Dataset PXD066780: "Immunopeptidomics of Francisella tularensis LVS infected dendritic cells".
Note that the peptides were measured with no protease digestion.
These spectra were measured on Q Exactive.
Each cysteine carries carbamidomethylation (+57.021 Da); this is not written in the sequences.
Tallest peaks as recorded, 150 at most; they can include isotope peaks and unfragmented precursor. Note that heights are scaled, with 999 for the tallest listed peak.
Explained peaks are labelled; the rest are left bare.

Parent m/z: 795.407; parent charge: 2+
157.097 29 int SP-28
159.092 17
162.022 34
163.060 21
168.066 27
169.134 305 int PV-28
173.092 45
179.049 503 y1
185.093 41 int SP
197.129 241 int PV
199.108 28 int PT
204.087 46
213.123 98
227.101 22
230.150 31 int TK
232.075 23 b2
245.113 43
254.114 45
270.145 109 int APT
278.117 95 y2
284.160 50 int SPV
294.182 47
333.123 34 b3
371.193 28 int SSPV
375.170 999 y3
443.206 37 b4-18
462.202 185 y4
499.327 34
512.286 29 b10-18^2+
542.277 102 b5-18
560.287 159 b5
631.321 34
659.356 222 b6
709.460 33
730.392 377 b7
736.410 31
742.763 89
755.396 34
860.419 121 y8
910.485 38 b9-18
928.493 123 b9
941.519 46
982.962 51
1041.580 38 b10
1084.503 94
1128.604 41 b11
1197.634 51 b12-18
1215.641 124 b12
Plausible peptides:
1) ACTKVVAPTISSPVC, probability 0.99
Elemental formula: C67H116N18O22S2; Theoretical neutral mass: 1588.7953 Da; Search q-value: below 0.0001; Protein match: Talin-1 (Tln1, P26039); Protein's organism: Mus musculus; Measured neutral mass: 1588.799 Da; Order not shown by the fragments: A1-C2, K4-V5, P8-T9